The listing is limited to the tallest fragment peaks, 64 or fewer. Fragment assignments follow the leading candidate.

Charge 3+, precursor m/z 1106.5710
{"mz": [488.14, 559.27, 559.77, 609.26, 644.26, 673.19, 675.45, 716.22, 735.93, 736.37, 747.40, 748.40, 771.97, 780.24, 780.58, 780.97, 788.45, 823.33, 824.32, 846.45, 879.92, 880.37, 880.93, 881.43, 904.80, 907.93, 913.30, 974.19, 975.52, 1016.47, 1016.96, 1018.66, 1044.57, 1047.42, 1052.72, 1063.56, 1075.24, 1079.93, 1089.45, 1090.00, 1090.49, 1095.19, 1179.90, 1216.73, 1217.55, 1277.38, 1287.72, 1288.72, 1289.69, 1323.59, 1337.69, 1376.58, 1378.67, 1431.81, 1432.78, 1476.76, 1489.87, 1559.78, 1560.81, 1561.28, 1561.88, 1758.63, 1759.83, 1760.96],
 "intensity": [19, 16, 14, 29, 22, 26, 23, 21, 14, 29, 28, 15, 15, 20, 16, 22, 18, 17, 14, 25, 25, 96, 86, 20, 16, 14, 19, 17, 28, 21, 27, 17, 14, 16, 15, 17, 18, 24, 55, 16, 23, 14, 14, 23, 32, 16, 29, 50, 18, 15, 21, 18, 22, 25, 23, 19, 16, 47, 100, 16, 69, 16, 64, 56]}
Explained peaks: 559.27: y5+; 675.45: b4+; 747.40: y7+; 748.40: y7+ isotope; 780.58: b14++; 788.45: b5+; 846.45: y8+; 880.37: y18++; 975.52: y9+; 1016.47: y22++; 1063.56: b20-H2O++; 1216.73: b9+; 1287.72: b10+; 1376.58: y14+; 1378.67: y29++; 1431.81: b12+; 1432.78: b12+ isotope; 1559.78: b14+
Candidates, best first:
* [+304.2071]-EAGLLEEAVAGSGAPGEVDSAGAEVTSALLSR - very likely, 90%
Molecular formula: C134[13C]7H234N36[15N]2O53; Bonds covered: 12 of 31; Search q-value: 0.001; Protein: Transcription initiation factor TFIID subunit 5 (TAF5, Q15542); Residues: 119-150; Residues whose order the peaks leave open: E1-G3, E6-V9, G11-S12, G13-A14, P15-V18, D19-A23, T26-S27, A28-R32

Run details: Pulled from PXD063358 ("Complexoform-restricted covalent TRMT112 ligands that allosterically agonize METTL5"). The sample under study is from Homo sapiens. Experimental condition: strain: Ramos; material: cells; extract: streptavidin enrichment of probe-labelled proteins (protein-directed ABPP); method: TMT multiplex, MS3, Orbitrap; multiplexed conditions: DMSO or competitors FWG-1A, FWG-1B, FWG-2A, FWG-2B (50 µM, 3 h) followed by alkyne probes FWG-3A, FWG-3B, FWG-4A, FWG-4B (10 µM, 1 h); fraction: 05. Protease: trypsin. Fragmentation technique: CID. Expect fragment mass errors of up to 0.5 m/z.